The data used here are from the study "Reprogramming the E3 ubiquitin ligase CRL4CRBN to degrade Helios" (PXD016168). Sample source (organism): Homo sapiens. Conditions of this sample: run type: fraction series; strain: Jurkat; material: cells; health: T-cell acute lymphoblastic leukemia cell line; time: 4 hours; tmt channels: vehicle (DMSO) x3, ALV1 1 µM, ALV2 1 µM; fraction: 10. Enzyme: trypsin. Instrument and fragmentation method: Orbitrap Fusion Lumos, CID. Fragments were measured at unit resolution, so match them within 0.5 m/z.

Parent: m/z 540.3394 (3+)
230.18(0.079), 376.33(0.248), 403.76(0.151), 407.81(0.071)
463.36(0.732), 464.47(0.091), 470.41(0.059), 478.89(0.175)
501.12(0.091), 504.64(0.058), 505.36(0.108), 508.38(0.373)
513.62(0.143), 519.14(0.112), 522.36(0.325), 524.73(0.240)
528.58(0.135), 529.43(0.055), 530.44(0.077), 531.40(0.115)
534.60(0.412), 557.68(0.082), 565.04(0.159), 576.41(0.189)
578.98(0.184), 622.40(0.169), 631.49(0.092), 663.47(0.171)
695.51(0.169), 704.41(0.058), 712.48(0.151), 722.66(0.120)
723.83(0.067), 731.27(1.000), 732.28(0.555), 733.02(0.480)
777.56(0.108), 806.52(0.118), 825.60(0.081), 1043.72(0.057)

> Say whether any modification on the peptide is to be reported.
Yes. Present: a TMT 6/10/11-plex tag on the N-terminus and a TMT 6/10/11-plex tag on K10.

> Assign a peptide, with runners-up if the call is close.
{"(tmt)-VRPFLNSISK(tmt)": "secure, 99%"}

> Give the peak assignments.
y1 at 376.33, y2 at 463.36, y2 M+1 at 464.47, b6++ at 478.89, b7-H2O++ at 513.62, b7++ at 522.36, precursor-H2O+++ at 534.60, y3 at 576.41, b8++ at 578.98, b9++ at 622.40, y4 at 663.47, b4-NH3 at 712.48, y5 at 777.56, b7 at 1043.72